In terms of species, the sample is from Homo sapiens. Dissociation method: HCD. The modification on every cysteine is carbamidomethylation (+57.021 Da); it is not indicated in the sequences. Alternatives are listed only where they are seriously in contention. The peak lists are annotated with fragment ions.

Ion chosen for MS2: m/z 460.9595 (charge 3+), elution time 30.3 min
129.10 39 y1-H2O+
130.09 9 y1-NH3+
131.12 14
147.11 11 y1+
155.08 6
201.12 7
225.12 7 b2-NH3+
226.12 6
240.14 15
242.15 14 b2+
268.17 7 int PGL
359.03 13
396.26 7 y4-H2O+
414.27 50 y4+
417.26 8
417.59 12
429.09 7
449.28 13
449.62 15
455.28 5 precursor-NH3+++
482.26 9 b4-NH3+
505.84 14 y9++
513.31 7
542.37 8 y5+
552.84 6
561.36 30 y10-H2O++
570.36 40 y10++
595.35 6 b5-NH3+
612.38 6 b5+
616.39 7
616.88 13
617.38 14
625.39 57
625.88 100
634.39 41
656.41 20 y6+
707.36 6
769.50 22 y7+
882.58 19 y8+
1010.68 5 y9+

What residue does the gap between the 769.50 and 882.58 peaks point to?
The observed gap, 113.08, agrees with the residue mass of leucine or isoleucine (L/I), 113.08.

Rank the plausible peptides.
QIEKLLNKPGLK
Probability: 0.95